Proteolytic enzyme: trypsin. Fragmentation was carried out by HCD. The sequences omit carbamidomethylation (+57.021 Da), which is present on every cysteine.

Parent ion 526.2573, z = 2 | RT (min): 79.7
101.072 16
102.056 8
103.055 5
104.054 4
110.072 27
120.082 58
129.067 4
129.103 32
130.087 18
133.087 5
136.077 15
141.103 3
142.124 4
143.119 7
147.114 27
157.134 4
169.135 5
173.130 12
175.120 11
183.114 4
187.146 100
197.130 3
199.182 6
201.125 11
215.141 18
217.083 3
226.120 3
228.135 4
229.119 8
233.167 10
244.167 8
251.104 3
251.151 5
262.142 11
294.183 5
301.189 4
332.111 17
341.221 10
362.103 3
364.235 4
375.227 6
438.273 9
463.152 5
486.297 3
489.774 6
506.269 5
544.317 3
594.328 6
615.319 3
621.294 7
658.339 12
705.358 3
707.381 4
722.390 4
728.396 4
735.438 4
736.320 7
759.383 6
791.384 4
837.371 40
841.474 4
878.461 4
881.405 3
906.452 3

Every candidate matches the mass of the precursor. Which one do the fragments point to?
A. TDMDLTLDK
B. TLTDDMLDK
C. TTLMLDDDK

Best fit: B
The b and y ion matches total 5 for A, 8 for B and 3 for C.

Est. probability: 0.99
What each peak is: 104.054 is immonium M | 129.103 is y1-H2O | 130.087 is y1-NH3 | 147.114 is y1 | 187.146 is a2 | 197.130 is b2-H2O | 215.141 is b2 | 262.142 is y2 | 332.111 is int(TDD) | 362.103 is int(DDM) | 375.227 is y3 | 463.152 is int(TDDM) | 506.269 is y4 | 621.294 is y5 | 736.320 is y6 | 837.371 is y7